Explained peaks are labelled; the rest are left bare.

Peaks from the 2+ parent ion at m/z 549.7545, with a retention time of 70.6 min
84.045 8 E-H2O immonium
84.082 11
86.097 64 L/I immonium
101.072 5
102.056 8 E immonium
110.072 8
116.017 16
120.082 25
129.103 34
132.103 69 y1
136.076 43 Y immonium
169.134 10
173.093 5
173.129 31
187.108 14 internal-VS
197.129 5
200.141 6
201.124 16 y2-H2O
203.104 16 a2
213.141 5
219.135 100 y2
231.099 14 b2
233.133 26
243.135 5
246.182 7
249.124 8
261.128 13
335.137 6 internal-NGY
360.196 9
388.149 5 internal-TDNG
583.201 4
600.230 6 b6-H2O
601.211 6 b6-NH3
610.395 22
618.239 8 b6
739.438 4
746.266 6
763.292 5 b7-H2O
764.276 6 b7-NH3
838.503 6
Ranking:
  TETDNGYVSL 0.90
Formula: C46H71N11O20 | Mass error: +6.2 ppm | Backbone bonds with an ion: 4 of 9 | Protein: Protein PHTF2 (PHTF2, Q8N3S3) | Species: Homo sapiens | Observed mass: 1097.494 Da

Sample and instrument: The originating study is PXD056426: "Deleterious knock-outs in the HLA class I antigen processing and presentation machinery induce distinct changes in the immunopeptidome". The sample originates from Homo sapiens. Sample conditions: strain: HAP1; material: cultured cells; extract: HLA class I immunopeptides (W6/32 immunoprecipitation). Data were acquired on peptides that had not been treated with a protease. Spectra were recorded on Q Exactive HF using HCD fragmentation.